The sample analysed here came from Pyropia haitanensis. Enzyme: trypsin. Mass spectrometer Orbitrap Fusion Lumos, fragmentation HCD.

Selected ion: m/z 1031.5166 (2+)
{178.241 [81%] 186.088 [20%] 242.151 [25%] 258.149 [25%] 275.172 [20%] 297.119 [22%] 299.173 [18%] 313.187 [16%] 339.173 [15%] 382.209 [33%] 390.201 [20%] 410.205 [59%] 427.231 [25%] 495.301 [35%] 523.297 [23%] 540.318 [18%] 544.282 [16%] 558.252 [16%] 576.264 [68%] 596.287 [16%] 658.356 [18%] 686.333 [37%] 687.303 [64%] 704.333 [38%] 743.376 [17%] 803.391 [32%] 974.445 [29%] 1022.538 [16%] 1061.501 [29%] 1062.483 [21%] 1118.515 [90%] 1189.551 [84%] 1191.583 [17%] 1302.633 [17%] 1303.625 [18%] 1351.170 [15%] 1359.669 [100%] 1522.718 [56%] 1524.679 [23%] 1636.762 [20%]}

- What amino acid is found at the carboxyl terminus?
  The residue is lysine (K).

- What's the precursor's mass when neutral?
  2061.019 Da, the result of (m/z minus 1.00728) times 2.

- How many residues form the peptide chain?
  The peptide has 21 residues.

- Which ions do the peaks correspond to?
    275.172 y2 +QK
  390.201 y3 +D
  576.264 y5 +GE
  704.333 y6 +Q
  803.391 y7 +V
  974.445 y9 +GN
  1061.501 y10 +S
  1118.515 y11 +G
  1189.551 y12 +A
  1302.633 y13 +L
  1359.669 y14 +G
  1522.718 y15 +Y
  242.151 b3 +AGI
  313.187 b4 +A
  427.231 b5 +N
  540.318 b6 +L
  258.149 y2-NH3
  558.252 y5-H2O
  687.303 y6-NH3
  410.205 b5-NH3
  523.297 b6-NH3
  743.376 b8-NH3
  186.088 int. AN
  299.173 int. IAN
  1303.625 y13 isotope

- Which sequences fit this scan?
  AGIANLYGLAGSGNVQGEDQK
ID confidence: high, 99%
Next best: -

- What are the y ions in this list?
  y2, y3, y5, y6, y7, y9, y10, y11, y12, y13, y14 and y15.

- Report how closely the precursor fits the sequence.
  The m/z calculates to 1031.5136, so the error is +2.9 ppm.